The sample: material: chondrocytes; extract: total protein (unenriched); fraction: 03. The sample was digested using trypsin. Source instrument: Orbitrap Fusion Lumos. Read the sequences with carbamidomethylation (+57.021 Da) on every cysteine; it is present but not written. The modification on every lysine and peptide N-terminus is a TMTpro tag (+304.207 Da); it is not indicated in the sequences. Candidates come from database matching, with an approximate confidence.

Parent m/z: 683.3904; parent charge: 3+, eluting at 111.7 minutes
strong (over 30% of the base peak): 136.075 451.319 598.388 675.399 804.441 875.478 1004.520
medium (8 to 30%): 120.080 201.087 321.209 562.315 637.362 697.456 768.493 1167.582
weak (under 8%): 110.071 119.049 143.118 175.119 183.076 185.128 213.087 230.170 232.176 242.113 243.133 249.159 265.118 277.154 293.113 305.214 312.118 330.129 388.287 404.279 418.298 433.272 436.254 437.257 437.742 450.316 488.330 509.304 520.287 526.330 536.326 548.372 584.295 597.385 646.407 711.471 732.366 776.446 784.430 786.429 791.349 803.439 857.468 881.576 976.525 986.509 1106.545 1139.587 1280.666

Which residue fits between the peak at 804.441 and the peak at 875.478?
Difference 71.037, in line with alanine (A) (residue mass 71.037).

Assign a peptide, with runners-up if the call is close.
QELEAEYLAVFK (0.99)

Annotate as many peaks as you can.
120.08 imm(F)
136.08 imm(Y)
183.08 int EA-H2O
185.13 int LA
201.09 int EA
243.13 int EL
249.16 int YL-CO
265.12 int EY-CO
277.15 int YL
293.11 int EY
305.21 tag ion
312.12 int EAE-H2O
330.13 int EAE
433.27 b1+
451.32 y1+
562.32 b2+
598.39 y2+
675.40 b3+
697.46 y3+
768.49 y4+
776.45 a4+
786.43 b4-H2O+
804.44 b4+
857.47 b5-H2O+
875.48 b5+
881.58 y5+
976.53 a6+
986.51 b6-H2O+
1004.52 b6+
1139.59 a7+
1167.58 b7+
1280.67 b8+

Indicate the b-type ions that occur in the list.
b1, b2, b3, b4, b5, b6, b7 and b8.

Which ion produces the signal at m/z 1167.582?
m/z: 1167.582 | Ion: b7+ | Description: the first 7 residues (QELEAEY), charge 1+

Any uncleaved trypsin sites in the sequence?
No missed sites.